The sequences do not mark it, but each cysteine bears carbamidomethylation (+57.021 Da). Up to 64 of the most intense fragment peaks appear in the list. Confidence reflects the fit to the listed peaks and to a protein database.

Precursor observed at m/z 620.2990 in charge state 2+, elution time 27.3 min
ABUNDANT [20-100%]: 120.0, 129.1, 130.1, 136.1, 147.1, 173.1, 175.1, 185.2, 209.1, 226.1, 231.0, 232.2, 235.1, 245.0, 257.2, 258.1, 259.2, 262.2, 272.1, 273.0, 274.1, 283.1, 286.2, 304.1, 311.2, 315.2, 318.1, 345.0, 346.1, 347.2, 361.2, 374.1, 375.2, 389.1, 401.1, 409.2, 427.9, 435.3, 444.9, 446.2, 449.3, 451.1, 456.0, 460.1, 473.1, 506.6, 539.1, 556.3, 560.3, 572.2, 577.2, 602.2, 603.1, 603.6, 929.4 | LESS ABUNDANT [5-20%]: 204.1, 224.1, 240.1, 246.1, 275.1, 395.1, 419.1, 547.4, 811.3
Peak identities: 572.2 is y4 | 272.1 is y2 | 175.1 is y1 | 435.3 is y3 | 283.1 is a2 | 120.0 is F immonium | 311.2 is b2 | 929.4 is y7
Top hit: YFDNKHYPR
Estimated confidence: 0.99
Other candidates: none
PTMs: none | Chemical formula: C58H78N16O15 | Theoretical neutral mass: 1238.5833 Da | Cleavages seen: 5 of 8 | From protein: Macrodomain Ori protein (maoP, P0ADN4) | Location: 11-19 | Neutral mass: 1238.583 Da | Residues the ladder does not order: Y1-F2, D3-K5

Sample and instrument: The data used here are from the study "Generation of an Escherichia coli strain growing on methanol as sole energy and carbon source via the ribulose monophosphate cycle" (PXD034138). Sample: Escherichia coli. Digested with trypsin. The measurements were made on Orbitrap Fusion Lumos. Fragment tolerance: 0.5 m/z.